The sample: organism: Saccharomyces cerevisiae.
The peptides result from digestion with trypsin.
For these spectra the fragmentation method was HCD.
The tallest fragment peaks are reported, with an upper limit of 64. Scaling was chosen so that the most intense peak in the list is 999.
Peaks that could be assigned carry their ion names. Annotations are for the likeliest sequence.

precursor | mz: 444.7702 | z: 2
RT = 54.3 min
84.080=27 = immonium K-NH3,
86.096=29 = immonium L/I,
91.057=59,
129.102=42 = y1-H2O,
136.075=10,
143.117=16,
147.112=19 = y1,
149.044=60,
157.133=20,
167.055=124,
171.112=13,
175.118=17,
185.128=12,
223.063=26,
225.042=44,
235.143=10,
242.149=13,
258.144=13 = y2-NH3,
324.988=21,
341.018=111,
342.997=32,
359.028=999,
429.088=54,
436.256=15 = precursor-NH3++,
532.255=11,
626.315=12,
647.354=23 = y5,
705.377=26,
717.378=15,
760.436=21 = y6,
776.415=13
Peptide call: KLMQLQK - 90%
Molecular formula: C39H73N11O10S; Calculated monoisotopic mass: 887.5263 Da; Explained intensity: 10%; Bonds covered: 3 of 6; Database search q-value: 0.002; Residues whose order the peaks leave open: M3-Q6